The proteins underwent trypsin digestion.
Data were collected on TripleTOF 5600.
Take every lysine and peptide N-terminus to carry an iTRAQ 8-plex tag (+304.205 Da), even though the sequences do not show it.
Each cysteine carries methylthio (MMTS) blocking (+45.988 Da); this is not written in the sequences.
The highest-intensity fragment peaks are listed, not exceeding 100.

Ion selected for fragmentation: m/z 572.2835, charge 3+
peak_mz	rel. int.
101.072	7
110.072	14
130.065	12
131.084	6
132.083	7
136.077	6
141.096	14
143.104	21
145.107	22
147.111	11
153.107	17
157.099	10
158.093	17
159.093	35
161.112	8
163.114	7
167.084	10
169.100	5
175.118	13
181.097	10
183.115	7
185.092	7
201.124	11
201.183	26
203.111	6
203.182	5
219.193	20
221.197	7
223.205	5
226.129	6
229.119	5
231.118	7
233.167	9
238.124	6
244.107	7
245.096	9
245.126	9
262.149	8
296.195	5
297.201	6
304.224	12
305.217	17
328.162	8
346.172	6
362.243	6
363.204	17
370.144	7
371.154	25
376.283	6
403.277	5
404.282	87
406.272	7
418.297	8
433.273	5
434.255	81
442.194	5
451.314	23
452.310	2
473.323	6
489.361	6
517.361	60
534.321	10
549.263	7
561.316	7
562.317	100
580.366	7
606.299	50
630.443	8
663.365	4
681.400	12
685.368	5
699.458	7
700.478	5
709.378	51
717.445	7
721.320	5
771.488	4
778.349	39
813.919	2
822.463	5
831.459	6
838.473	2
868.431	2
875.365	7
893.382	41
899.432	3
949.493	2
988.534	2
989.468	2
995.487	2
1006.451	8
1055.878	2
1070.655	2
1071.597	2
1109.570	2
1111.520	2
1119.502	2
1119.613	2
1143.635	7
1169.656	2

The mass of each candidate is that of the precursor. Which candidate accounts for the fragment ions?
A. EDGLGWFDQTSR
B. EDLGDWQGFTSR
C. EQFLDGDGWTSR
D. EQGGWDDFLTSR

Selected: C, EQFLDGDGWTSR. Number of matched b and y ions: 6 for A, 4 for B, 12 for C and 5 for D.

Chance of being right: 99%
Ions assigned: y1-NH3 (158.093); imm W (159.093); y1 (175.118); LD-CO internal (201.124); LD internal (229.119); GW internal (244.107); y2-NH3 (245.126); y2 (262.149); y3-NH3 (346.172); y3 (363.204); b1 (434.255); a2 (534.321); b2 (562.317); y5 (606.299); a3 (681.400); b3 (709.378); y6 (721.320); y7 (778.349); b4 (822.463); y8-H2O (875.365); y8 (893.382); y9 (1006.451)